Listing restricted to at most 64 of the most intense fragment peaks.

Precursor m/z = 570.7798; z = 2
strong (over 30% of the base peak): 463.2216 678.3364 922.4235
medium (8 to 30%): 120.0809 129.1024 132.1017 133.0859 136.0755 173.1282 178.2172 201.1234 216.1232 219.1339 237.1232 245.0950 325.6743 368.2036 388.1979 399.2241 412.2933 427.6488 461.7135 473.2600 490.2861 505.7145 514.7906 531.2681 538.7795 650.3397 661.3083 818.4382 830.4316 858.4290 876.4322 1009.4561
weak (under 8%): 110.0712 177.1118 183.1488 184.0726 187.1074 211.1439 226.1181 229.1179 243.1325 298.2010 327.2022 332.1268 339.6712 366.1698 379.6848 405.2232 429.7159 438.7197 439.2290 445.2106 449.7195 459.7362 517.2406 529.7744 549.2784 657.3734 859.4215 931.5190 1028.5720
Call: NPRYFPM(+15.99)SL [confident]
Modifications: oxidation on M7
Mass error: +1.5 ppm
Intensity explained: 58%
Protein: Ral GTPase-activating protein subunit alpha-1 (RALGAPA1, Q6GYQ0)
Protein positions: 1445-1453
Organism: Homo sapiens
Neutral mass: 1139.545 Da
Order not shown by the fragments: N1-R3
Peak identities: y1 = 132.1017, y2 = 219.1339, y3 = 366.1698, y4 = 463.2216, b3 = 368.2036, b4 = 531.2681, b5 = 678.3364, b5^2+ = 339.6712, b6^2+ = 388.1979, b7 = 922.4235, b7^2+ = 461.7135, b8 = 1009.4561, y2-H2O = 201.1234, y4-CH4SO = 399.2241, y4-H2O = 445.2106, b5-NH3 = 661.3083, b6-NH3^2+ = 379.6848, b7-CH4SO = 858.4290, a5 = 650.3397, precursor-CH4SO^2+ = 538.7795, internal PM(+15.99) = 245.0950, internal PM(+15.99)S = 332.1268, imm(F) = 120.0809, imm(Y) = 136.0755

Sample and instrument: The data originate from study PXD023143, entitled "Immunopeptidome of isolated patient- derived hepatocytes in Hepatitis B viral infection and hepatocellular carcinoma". Sample origin: Homo sapiens. Recorded for this sample: extract: HLA-I bound peptides (immunoprecipitation). Note that the peptides were measured with no protease digestion. MS/MS on Orbitrap Fusion Lumos, fragmentation by HCD.